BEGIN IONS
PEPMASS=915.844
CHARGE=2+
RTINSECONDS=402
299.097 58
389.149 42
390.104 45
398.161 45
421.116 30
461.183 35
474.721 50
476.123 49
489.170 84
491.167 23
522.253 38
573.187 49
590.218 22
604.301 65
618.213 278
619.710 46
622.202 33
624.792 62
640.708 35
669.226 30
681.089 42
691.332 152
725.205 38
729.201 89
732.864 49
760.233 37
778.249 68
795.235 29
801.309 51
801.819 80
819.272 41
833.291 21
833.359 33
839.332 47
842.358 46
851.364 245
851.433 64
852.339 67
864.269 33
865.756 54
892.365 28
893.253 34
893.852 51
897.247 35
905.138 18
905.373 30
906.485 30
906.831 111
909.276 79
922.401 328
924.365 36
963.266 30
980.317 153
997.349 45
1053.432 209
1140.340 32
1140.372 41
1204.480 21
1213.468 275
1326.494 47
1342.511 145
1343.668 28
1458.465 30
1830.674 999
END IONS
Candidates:
#1 [Carbamidomethyl]-GDC[Carbamidomethyl]VEC[Carbamidomethyl]MAC[Carbamidomethyl]SDNTVR, 0.70
#2 GD[Carbamidomethyl]C[Carbamidomethyl]VEC[Carbamidomethyl]MAC[Carbamidomethyl]SDNTVR, 0.05
Fragment assignments, taking the likeliest candidate:
389.149,internal-C[Carbamidomethyl]VE
390.104,b3
421.116,internal-EC[Carbamidomethyl]M
489.170,b4
590.218,a5
604.301,y5
618.213,b5
691.332,y6
760.233,b6-H2O
778.249,b6
801.309,y13^2
833.359,y7-H2O
851.364,y7
905.373,y8-NH3
906.831,precursor-H2O^2
909.276,b7
922.401,y8
980.317,b8
1053.432,y9
1140.372,b9
1213.468,y10
1342.511,y11
1830.674,precursor

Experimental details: Source species: Mus musculus. Recorded for this sample: method: nanoLC-MS/MS, timsTOF Pro. Digestion was done with trypsin.